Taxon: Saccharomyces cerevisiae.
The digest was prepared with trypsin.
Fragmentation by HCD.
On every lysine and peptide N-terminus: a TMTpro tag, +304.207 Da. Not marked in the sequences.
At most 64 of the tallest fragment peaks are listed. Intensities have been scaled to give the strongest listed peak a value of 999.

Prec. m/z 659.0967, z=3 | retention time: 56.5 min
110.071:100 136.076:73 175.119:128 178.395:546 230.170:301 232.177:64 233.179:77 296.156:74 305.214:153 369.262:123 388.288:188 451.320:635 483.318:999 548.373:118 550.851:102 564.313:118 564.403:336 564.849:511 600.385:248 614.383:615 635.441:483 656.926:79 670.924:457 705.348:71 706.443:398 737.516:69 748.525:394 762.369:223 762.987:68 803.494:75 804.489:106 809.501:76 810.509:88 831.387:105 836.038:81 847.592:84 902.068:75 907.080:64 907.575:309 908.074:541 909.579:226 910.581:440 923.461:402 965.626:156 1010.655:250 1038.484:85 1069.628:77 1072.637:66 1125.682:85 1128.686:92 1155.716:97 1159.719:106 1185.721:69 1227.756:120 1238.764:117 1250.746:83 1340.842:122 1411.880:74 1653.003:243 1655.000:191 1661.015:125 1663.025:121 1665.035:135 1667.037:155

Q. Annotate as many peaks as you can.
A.
- Y immonium, 136.076
- intact tag, 305.214
- b1²⁺, 369.262
- y1, 451.320
- b3²⁺, 483.318
- y2, 564.403
- b4²⁺, 564.849
- b5²⁺, 614.383
- y3, 635.441
- b6²⁺, 670.924
- b7²⁺, 706.443
- b1, 737.516
- y4, 748.525
- b8²⁺, 762.987
- y5, 847.592
- b3, 965.626
- y6, 1010.655
- y7, 1125.682
- b4, 1128.686
- b5, 1227.756
- y8, 1238.764
- b6, 1340.842
- b7, 1411.880

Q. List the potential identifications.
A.
* KLDYVLALK (confidence 99%)

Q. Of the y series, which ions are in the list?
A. y1, y2, y3, y4, y5, y6, y7 and y8.